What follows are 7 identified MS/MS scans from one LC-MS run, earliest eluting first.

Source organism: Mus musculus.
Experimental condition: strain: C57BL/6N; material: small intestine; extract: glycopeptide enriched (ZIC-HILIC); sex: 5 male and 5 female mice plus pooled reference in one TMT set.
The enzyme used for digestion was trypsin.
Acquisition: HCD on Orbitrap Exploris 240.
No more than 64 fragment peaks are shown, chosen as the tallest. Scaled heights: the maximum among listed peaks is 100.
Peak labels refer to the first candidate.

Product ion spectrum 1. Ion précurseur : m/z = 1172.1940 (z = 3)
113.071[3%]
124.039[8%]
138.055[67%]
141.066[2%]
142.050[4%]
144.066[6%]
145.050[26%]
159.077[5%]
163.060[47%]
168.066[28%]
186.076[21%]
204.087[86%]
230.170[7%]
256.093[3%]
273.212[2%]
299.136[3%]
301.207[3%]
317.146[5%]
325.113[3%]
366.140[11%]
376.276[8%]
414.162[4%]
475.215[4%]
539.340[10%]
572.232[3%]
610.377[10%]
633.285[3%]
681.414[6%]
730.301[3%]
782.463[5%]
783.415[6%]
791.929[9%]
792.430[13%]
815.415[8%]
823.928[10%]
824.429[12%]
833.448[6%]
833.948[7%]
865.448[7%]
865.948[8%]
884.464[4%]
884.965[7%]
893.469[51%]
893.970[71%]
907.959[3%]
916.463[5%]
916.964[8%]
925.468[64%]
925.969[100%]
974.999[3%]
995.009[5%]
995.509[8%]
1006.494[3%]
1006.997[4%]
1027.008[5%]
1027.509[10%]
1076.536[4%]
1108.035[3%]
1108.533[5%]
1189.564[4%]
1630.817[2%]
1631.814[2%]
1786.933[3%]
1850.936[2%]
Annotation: y_1 = 376.276 | y_2 = 539.340 | y_3 = 610.377 | y_4 = 681.414 | y_5 = 782.463 | b_1 = 301.207 | a_1 = 273.212 | HexNAc fragment = 138.055 | HexNAc fragment = 144.066 | HexNAc-2H2O = 168.066 | HexNAc-H2O = 186.076 | HexNAc = 204.087 | HexHexNAc = 366.140 | Y0(2+) = 823.928 | Y1(2+) = 925.468 | Y2(2+) = 1027.008 | Y3(2+) = 1108.035 | tag ion = 230.170 | Y0(2+) isotope = 824.429 | Y1(2+) isotope = 925.969 | Y2(2+) isotope = 1027.509 | Y3(2+) isotope = 1108.533
Peptide: [TMT6plex]-AM[Oxidation]SSNETAAYK[TMT6plex] with an N-glycan of about 1867 Da, composition not settled, taking the precursor as the M+1 isotope peak, 0.90
Observed mass: 3513.560 Da

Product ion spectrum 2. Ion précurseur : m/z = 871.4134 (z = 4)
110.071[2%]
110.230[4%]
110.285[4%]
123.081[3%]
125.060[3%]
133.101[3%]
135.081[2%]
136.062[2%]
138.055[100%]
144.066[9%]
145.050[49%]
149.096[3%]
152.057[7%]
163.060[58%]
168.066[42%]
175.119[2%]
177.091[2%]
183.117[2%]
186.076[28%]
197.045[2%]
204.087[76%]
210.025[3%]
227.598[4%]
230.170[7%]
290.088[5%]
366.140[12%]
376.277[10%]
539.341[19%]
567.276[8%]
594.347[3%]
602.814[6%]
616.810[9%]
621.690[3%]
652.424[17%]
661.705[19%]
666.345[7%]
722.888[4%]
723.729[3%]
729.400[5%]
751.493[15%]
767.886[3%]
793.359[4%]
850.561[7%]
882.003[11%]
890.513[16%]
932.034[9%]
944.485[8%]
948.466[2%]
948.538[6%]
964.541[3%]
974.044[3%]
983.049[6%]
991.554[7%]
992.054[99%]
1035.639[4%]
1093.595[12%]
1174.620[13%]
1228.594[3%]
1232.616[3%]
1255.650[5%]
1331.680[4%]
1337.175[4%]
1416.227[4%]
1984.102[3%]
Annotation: y_1 = 376.277 | y_2 = 539.341 | y_3 = 652.424 | y_4 = 751.493 | y_5 = 850.561 | y_7 = 1035.639 | HexNAc fragment = 138.055 | HexNAc fragment = 144.066 | HexNAc-2H2O = 168.066 | HexNAc-H2O = 186.076 | HexNAc = 204.087 | HexHexNAc = 366.140 | Y1(3+) = 661.705 | Y2(3+) = 729.400 | Y0(2+) = 890.513 | Y1(2+) = 992.054 | Y2(2+) = 1093.595 | Y3(2+) = 1174.620 | Y4(2+) = 1255.650 | H immonium = 110.071 | tag ion = 230.170
Peptide: [TMT6plex]-YNHTGQVVIYK[TMT6plex] with an N-glycan of about 1703 Da, composition not settled, 0.90
Observed mass: 3481.624 Da

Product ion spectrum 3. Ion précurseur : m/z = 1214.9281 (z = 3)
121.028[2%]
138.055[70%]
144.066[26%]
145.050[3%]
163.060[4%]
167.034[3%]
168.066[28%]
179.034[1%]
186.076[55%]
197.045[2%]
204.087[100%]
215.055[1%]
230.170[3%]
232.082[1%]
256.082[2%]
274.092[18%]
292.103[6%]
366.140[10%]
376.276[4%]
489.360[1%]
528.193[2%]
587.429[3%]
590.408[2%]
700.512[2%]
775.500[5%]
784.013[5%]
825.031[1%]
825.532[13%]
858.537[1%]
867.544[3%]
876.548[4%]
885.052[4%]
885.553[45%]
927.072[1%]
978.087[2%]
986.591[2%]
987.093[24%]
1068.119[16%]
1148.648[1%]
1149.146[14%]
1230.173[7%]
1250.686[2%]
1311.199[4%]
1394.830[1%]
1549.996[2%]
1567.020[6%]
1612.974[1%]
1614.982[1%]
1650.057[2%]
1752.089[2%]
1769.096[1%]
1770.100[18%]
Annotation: y_1 = 376.276 | y_2 = 489.360 | y_3 = 590.408 | b_1 = 587.429 | b_2 = 700.512 | HexNAc fragment = 138.055 | HexNAc fragment = 144.066 | HexNAc-2H2O = 168.066 | HexNAc-H2O = 186.076 | HexNAc = 204.087 | NeuAc-H2O = 274.092 | NeuAc = 292.103 | HexHexNAc = 366.140 | Hex2HexNAc = 528.193 | Y0(2+) = 784.013 | Y1(2+) = 885.553 | Y2(2+) = 987.093 | Y3(2+) = 1068.119 | Y4(2+) = 1149.146 | Y5(2+) = 1230.173 | Y0 = 1567.020 | Y1 = 1770.100 | tag ion = 230.170
Peptide: [TMT6plex]-K[TMT6plex]LN[Glycan:HexNAc4Hex6NeuAc1]YTLK[TMT6plex], 0.90
Elemental formula: C144[13C]12H259N18[15N]3O75 | Matched intensity: 86% | Observed mass: 3641.762 Da

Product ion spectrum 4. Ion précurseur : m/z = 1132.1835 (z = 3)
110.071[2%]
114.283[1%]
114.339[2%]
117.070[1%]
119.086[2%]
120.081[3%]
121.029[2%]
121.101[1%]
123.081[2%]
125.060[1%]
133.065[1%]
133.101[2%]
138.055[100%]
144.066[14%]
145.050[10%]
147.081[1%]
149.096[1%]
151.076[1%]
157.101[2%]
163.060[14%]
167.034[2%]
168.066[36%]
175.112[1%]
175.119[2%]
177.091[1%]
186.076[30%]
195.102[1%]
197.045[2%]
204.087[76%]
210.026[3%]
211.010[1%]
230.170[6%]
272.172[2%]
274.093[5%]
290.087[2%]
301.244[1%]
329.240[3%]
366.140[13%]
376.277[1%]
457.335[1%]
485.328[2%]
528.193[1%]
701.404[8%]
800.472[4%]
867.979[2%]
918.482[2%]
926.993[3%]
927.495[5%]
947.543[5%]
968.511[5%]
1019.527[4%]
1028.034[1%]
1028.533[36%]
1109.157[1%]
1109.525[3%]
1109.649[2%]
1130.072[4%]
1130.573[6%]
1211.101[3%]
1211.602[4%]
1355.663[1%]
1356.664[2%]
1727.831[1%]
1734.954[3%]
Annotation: y_1 = 175.119 | b_1 = 329.240 | b_3 = 485.328 | b_5 = 701.404 | b_6 = 800.472 | b_7 = 947.543 | a_1 = 301.244 | a_3 = 457.335 | HexNAc fragment = 138.055 | HexNAc fragment = 144.066 | HexNAc-2H2O = 168.066 | HexNAc-H2O = 186.076 | HexNAc = 204.087 | HexHexNAc = 366.140 | Hex2HexNAc = 528.193 | Y0(2+) = 926.993 | Y1(2+) = 1028.533 | Y2(2+) = 1130.072 | Y3(2+) = 1211.101 | F immonium = 120.081 | tag ion = 230.170 | Y0(2+) isotope = 927.495 | Y2(2+) isotope = 1130.573 | Y3(2+) isotope = 1211.602
Peptide: [TMT6plex]-VGVTDVFPNGTQFSR plus an N-glycan near 1541 Da; its composition is open, taking the precursor as the M+1 isotope peak, 0.90
Observed mass: 3393.529 Da

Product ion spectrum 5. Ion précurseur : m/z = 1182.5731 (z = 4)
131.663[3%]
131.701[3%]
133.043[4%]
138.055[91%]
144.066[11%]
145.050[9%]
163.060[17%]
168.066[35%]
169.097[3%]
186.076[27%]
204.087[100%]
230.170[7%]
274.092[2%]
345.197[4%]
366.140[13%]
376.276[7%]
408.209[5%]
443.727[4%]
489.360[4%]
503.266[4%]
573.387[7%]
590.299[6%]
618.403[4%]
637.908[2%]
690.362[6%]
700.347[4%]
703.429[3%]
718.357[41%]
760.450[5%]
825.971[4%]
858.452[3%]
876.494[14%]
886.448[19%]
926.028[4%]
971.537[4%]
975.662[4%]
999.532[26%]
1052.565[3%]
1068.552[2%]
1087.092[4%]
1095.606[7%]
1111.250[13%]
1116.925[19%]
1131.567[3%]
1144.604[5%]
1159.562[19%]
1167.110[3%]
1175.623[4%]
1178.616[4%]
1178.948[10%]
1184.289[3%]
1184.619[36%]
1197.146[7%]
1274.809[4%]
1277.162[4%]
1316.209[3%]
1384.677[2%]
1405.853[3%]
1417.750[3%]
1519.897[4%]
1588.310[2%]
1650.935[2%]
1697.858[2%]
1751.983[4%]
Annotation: y_1 = 376.276 | y_2 = 489.360 | y_3 = 618.403 | y_4 = 975.662 | y_6(2+) = 573.387 | y_7 = 1274.809 | y_7(2+) = 637.908 | y_8 = 1405.853 | y_8(2+) = 703.429 | y_9 = 1519.897 | y_9(2+) = 760.450 | y_10 = 1650.935 | y_10(2+) = 825.971 | y_11 = 1751.983 | y_11(2+) = 876.494 | y_12(2+) = 926.028 | y_15(2+) = 1095.606 | y_16(2+) = 1175.623 | y_19(2+) = 1316.209 | b_1 = 345.197 | b_3 = 503.266 | b_4 = 590.299 | b_5 = 718.357 | b_7 = 886.448 | b_8 = 999.532 | b_9 = 1159.562 | b_11 = 1384.677 | y_15-NH3(2+) = 1087.092 | y_16-NH3(2+) = 1167.110 | b_5-H2O = 700.347 | a_5 = 690.362 | a_7 = 858.452 | a_8 = 971.537 | a_9 = 1131.567 | HexNAc fragment = 138.055 | HexNAc fragment = 144.066 | HexNAc-2H2O = 168.066 | HexNAc-H2O = 186.076 | HexNAc = 204.087 | HexHexNAc = 366.140 | Y0(3+) = 1116.925 | Y1(3+) = 1184.619 | internal-PA = 169.097 | C(cam) immonium = 133.043 | tag ion = 230.170
Peptide: [TMT6plex]-DGTSQPAIC[Carbamidomethyl]PQNVTMNMEGLK[TMT6plex]ELK[TMT6plex], glycosylated (about 1379 Da of glycan, composition uncertain), 0.90
Observed mass: 4726.263 Da

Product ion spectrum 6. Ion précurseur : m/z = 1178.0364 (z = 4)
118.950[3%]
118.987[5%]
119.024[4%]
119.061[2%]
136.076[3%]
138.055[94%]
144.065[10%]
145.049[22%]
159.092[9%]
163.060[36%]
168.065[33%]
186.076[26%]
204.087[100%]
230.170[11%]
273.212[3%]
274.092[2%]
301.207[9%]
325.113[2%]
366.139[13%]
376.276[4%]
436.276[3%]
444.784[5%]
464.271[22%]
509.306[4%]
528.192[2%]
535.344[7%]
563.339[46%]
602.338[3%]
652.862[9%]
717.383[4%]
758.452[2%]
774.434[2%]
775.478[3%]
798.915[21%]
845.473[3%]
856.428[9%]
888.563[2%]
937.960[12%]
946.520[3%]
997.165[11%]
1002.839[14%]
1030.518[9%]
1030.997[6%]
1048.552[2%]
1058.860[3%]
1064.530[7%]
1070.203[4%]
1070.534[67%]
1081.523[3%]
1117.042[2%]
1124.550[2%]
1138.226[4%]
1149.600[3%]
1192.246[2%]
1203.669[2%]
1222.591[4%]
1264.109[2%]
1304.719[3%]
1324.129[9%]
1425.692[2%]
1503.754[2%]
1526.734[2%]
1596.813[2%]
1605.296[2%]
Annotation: y_1 = 376.276 | y_4 = 775.478 | y_5 = 888.563 | y_5(2+) = 444.784 | y_6(2+) = 509.306 | y_8 = 1203.669 | y_8(2+) = 602.338 | y_9 = 1304.719 | y_9(2+) = 652.862 | y_10(2+) = 717.383 | y_11 = 1596.813 | y_11(2+) = 798.915 | y_12(2+) = 856.428 | y_13(2+) = 937.960 | y_14(2+) = 1030.997 | y_15(2+) = 1081.523 | y_16(2+) = 1117.042 | y_18(2+) = 1222.591 | b_1 = 301.207 | b_2 = 464.271 | b_3 = 563.339 | b_5 = 774.434 | b_6 = 845.473 | b_7 = 946.520 | y_4-NH3 = 758.452 | a_1 = 273.212 | a_2 = 436.276 | a_3 = 535.344 | HexNAc fragment = 138.055 | HexNAc fragment = 144.065 | HexNAc-2H2O = 168.065 | HexNAc-H2O = 186.076 | HexNAc = 204.087 | HexHexNAc = 366.139 | Hex2HexNAc = 528.192 | Y0(3+) = 1002.839 | Y1(3+) = 1070.534 | Y2(3+) = 1138.226 | Y3(3+) = 1192.246 | Y0(2+) = 1503.754 | Y1(2+) = 1605.296 | Y immonium = 136.076 | W immonium = 159.092 | tag ion = 230.170
Peptide: [TMT6plex]-AYVPNATWYDYETGEELGWRK[TMT6plex] plus an N-glycan near 1703 Da; its composition is open, 0.90
Observed mass: 4708.116 Da

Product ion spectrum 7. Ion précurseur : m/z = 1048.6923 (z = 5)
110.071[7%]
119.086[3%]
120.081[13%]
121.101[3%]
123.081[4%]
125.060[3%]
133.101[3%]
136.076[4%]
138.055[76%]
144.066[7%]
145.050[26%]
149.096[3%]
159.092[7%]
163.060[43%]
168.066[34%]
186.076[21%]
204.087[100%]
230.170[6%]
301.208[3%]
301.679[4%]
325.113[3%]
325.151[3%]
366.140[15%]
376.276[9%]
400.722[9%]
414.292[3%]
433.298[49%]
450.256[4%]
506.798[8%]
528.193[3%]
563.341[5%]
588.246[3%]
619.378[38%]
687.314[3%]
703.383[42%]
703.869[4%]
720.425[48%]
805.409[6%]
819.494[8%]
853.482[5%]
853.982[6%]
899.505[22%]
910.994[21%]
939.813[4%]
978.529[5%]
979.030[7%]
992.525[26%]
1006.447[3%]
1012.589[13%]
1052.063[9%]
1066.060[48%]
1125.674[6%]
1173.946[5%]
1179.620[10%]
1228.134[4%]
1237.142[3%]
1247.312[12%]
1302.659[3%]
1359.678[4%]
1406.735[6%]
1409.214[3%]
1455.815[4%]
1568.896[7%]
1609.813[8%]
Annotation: y_1 = 376.276 | y_2 = 433.298 | y_3 = 619.378 | y_4 = 720.425 | y_5 = 819.494 | y_11 = 1406.735 | y_11(2+) = 703.869 | b_1 = 301.208 | b_2 = 414.292 | b_5 = 703.383 | b_7 = 899.505 | b_8 = 1012.589 | b_9 = 1125.674 | b_12 = 1455.815 | b_13 = 1568.896 | b_14(2+) = 853.482 | b_15(2+) = 910.994 | b_16(2+) = 992.525 | b_17(2+) = 1066.060 | b_21(2+) = 1237.142 | b_22(2+) = 1302.659 | b_23(2+) = 1359.678 | b_24(2+) = 1409.214 | y_3-NH3(2+) = 301.679 | y_27-H2O(2+) = 1609.813 | b_21-H2O(2+) = 1228.134 | HexNAc fragment = 138.055 | HexNAc fragment = 144.066 | HexNAc-2H2O = 168.066 | HexNAc-H2O = 186.076 | HexNAc = 204.087 | HexHexNAc = 366.140 | Hex2HexNAc = 528.193 | Y0(3+) = 1179.620 | Y1(3+) = 1247.312 | internal-PSGTMN = 588.246 | H immonium = 110.071 | F immonium = 120.081 | Y immonium = 136.076 | W immonium = 159.092 | tag ion = 230.170 | b_14(2+) isotope = 853.982
Peptide: [TMT6plex]-ALSSDPVIIGC[Carbamidomethyl]LIHDYFPSGTMN[Glycan:HexNAc2Hex8]VTWGK[TMT6plex], 0.90
Elemental formula: C219[13C]8H358N38[15N]2O95S2 | Matched intensity: 81% | Observed mass: 5238.425 Da